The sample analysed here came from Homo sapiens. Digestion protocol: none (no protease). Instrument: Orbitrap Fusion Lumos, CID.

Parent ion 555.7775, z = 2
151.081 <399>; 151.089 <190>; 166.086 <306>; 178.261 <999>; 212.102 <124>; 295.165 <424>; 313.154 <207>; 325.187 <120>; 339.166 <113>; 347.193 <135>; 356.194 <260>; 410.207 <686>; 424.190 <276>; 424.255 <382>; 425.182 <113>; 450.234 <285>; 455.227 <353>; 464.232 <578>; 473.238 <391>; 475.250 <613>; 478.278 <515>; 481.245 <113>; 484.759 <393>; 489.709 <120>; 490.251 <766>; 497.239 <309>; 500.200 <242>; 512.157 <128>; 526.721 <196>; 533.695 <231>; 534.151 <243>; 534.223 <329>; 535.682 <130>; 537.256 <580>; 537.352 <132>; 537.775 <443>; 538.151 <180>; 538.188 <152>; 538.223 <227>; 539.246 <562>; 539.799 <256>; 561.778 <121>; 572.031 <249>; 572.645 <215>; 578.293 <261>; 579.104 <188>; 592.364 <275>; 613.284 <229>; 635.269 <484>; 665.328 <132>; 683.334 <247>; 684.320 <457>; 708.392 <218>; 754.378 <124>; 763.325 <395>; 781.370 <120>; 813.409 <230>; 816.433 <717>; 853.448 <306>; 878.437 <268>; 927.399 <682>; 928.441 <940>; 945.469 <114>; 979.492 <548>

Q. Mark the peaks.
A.
y1 +F: 166.086
y2 +F: 313.154
y3 +P: 410.207
y4 +S: 497.239
y6 +KE: 754.378
y7 +V: 853.448
b8: 945.469
b8++: 473.238
b3-H2O: 339.166
b6-H2O: 683.334
b6-NH3: 684.320
b7-NH3: 781.370
b8-NH3: 928.441
b8-H2O++: 464.232

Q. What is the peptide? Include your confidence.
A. QEVKESPFF, probability 99%

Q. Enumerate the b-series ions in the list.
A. b8.

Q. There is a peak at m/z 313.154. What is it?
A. The ion at m/z 313.154 is y2, corresponding to the last 2 residues (FF), charge 1+.

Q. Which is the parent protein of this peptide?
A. Beta-adrenergic receptor kinase 1 (GRK2, P25098), residues 445 to 453.